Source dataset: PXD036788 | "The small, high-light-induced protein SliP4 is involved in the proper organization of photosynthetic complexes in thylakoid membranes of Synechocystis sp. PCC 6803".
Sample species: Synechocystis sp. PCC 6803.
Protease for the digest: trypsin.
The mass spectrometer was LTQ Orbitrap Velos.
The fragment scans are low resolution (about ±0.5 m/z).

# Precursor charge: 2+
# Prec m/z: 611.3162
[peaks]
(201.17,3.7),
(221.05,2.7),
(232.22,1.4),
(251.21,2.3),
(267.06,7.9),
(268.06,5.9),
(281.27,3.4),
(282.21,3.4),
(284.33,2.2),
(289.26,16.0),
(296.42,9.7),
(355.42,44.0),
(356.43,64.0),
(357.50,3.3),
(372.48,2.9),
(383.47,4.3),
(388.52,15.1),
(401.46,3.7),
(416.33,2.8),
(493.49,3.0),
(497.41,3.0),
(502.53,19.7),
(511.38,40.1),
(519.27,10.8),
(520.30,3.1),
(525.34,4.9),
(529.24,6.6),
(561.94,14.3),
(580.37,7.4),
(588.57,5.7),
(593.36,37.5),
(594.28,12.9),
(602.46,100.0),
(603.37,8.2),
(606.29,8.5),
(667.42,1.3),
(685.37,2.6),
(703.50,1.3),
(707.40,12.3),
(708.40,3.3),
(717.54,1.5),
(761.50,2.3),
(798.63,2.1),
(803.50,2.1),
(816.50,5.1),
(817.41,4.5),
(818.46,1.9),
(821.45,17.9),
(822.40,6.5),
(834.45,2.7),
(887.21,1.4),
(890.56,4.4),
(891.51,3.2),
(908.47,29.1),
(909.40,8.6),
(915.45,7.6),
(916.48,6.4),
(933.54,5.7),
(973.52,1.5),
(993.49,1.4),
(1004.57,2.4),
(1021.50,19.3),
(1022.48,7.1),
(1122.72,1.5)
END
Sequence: VTLSNTSMVGGR (prob. 0.99)
PTMs: none
Monoisotopic mass: 1220.6183 Da
Mass error: -0.4 ppm
Share of listed intensity explained: 54%
Source protein: Photosystem II CP43 reaction center protein (psbC, P09193)
Observed mass: 1220.618 Da
Order taken from the database: G11-R12
Matched peaks:
ion	m/z
prec-18(2+)	602.46
y10(2+)	511.38
y9	908.47
y10-18(2+)	502.53
y10	1021.50
y8	821.45
y3	289.26
y11(2+)	561.94
y7	707.40
y5	519.27
y9+i	909.40
y6	606.29
b9-18	915.45
y10+i	1022.48
y8+i	822.40
b9	933.54
b8-18	816.50
b2	201.17
y7+i	708.40
y5+i	520.30
b5-18	497.41
b8	834.45
b7-18	685.37
y10-17	1004.57
y8-18	803.50
b10-17	973.52
y2	232.22